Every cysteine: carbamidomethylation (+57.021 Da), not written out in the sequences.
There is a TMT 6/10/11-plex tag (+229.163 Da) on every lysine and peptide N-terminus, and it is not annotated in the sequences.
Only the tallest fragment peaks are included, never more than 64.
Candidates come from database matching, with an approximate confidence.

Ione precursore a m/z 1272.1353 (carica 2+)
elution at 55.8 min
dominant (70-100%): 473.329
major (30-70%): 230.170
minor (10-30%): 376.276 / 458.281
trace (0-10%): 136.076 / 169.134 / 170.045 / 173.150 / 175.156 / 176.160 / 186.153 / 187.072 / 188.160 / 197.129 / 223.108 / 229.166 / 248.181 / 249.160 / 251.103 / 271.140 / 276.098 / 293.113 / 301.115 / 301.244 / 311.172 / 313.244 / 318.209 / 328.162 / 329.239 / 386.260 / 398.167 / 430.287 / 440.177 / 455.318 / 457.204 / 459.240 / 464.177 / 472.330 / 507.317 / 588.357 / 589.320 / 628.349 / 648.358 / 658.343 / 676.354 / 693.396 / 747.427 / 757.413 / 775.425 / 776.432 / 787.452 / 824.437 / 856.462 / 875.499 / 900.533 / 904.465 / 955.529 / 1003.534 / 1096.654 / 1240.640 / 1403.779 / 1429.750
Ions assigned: 376.28: y1 +K | 507.32: y2 +M | 693.40: y3 +W | 329.24: b1 +V | 458.28: b2 +E | 589.32: b3 +M | 676.35: b4 +S | 775.43: b5 +V | 904.47: b6 +E | 1003.53: b7 +V | 776.43: y4-CH4SO | 875.50: y5-CH4SO | 658.34: b4-H2O | 757.41: b5-H2O | 301.24: a1 | 430.29: a2 | 648.36: a4 | 747.43: a5 | 230.17: tag ion
Plausible peptides:
1) VEMSVEVSEEGAQVM(ox)WMK (prob. 0.99)
Modifications: oxidation on M15 | Molecular formula: C104[13C]8H181N23[15N]2O35S3 | Monoisotopic mass: 2542.2523 Da | Precursor mass error: +1.5 ppm | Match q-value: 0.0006 | Species: Mus musculus | Order not fixed by the main ion series: S8-M15

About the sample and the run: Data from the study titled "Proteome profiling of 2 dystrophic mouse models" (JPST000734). The sample was prepared from Mus musculus. Recorded for this sample: strain: C57BL/6 background; material: tibialis anterior muscle; health: mixed: healthy and Duchenne muscular dystrophy models; time: 16 weeks of age; multiplexed genotypes: wild type, mdx, mdx52 (3 mice each); fraction: IEF fraction 24. Digestion: trypsin. Spectra from Q Exactive, fragmentation method HCD.